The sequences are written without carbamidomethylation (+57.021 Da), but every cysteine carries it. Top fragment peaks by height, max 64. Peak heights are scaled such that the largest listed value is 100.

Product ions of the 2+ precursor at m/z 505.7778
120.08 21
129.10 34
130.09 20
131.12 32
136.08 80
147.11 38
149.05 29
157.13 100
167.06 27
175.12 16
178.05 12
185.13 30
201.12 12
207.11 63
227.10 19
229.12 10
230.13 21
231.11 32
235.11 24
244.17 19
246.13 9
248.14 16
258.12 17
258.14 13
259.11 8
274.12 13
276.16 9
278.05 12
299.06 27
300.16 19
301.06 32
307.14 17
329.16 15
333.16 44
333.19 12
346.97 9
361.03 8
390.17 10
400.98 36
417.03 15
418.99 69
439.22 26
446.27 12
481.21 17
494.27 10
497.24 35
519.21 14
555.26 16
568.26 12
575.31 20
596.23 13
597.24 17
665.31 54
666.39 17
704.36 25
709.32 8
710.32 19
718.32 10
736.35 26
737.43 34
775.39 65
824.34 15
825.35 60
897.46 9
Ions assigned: {"y1": 147.11, "y2": 244.17, "y6": 666.39, "y7": 737.43, "y8": 897.46, "b2": 274.12, "y1-H2O": 129.10, "y1-NH3": 130.09, "a2": 246.13}
Proposed sequence: LCAALTHPK (prob. 0.75)
Observed mass: 1009.541 Da

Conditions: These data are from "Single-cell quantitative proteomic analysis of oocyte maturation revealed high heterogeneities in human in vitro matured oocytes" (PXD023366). Biological source: Homo sapiens. Conditions of this sample: material: oocyte (single cell); time: metaphase II; treatment: in vivo maturation. Cleaved with trypsin. Precursors were fragmented using HCD; instrument: Q Exactive HF.